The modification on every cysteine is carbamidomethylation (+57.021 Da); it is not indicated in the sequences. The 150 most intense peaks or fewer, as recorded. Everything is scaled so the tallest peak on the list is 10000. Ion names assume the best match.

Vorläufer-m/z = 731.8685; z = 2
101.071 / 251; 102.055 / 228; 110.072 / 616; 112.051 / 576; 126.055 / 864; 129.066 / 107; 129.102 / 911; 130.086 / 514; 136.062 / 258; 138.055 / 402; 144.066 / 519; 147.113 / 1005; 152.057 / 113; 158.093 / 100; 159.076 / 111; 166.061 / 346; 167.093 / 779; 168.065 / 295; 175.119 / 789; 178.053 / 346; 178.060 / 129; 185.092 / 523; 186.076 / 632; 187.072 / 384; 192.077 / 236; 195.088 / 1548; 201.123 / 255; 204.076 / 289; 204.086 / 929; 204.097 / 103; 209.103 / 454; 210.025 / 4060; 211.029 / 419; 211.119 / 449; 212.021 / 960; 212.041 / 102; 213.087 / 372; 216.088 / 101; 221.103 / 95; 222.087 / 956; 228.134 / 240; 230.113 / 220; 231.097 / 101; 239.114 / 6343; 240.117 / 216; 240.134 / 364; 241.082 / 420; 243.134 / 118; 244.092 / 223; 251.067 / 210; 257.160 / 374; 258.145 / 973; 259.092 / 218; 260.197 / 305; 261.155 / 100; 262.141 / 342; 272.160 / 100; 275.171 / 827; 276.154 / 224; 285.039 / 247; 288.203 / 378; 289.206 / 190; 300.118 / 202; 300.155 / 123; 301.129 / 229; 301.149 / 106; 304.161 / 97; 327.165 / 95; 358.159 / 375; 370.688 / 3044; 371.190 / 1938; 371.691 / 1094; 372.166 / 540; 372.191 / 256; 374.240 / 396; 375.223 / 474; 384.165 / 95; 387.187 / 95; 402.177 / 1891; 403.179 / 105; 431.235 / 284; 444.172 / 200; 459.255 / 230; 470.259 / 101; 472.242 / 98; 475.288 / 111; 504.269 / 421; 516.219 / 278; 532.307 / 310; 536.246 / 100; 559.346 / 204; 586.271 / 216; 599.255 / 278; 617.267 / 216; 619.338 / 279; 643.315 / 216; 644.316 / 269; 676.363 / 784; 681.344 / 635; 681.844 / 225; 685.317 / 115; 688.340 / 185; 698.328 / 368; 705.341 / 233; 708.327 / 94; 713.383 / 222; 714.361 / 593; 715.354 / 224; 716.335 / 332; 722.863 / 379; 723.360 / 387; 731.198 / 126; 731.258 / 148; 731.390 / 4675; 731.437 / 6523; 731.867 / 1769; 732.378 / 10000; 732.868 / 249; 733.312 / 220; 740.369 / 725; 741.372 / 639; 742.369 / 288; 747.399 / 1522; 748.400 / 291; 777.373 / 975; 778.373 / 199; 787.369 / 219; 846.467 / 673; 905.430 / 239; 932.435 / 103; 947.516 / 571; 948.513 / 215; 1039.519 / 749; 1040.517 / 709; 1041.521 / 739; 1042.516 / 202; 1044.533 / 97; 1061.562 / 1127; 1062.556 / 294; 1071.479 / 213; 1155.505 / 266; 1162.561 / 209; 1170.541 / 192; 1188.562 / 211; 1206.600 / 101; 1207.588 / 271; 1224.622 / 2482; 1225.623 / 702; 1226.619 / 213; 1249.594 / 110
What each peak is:
ion	m/z
immonium Q	101.071
immonium H	110.072
internal-AG	129.066
y1-18	129.102
y1-17	130.086
y1	147.113
internal-GT	159.076
internal-TV	201.123
a2	211.119
b2-18	221.103
internal-VQ	228.134
b2	239.114
b2 iso1	240.117
y2-18	257.160
y2-17	258.145
internal-TVA	272.160
y2	275.171
internal-HY	301.129
y3	374.240
b3-18	384.165
b3	402.177
b3 iso1	403.179
y4	475.288
b4	516.219
y5	532.307
b11-18^2	536.246
b12-17^2	586.271
b5-18	599.255
b5	617.267
y6	619.338
y7	676.363
y13^2	681.344
y13^2 iso1	681.844
a6	688.340
b6-18	698.328
b6	716.335
precursor-18^2	722.863
precursor-17^2	723.360
precursor^2	731.867
y8	747.399
y8 iso1	748.400
b7	787.369
y9	846.467
y10	947.516
y10 iso1	948.513
y11-17	1044.533
y11	1061.562
y11 iso1	1062.556
b11-18	1071.479
b12	1188.562
y12-17	1207.588
y12	1224.622
y12 iso1	1225.623
y12 iso2	1226.619
Sequence: THYNTVAGSGTVQK (99%)
PTMs: none
Formula: C62H99N19O22
Monoisotopic mass: 1461.7212 Da
Mass error: +0.8 ppm
Explained intensity: 34%
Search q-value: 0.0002
Source protein: Uncharacterized protein (PLOB_00046126, A0ABN8PNG1)
Organism: Porites lobata
Neutral mass: 1461.722 Da
Residues the ladder does not order: none

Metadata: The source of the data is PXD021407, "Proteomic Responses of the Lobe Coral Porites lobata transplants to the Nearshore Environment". The analysed material came from Porites lobata. Experimental condition: material: coral fragment; extract: host S9 post-mitochondrial protein fraction, tryptic digest. Proteins were cut into peptides with trypsin. MS instrument: Q Exactive | fragmentation: HCD.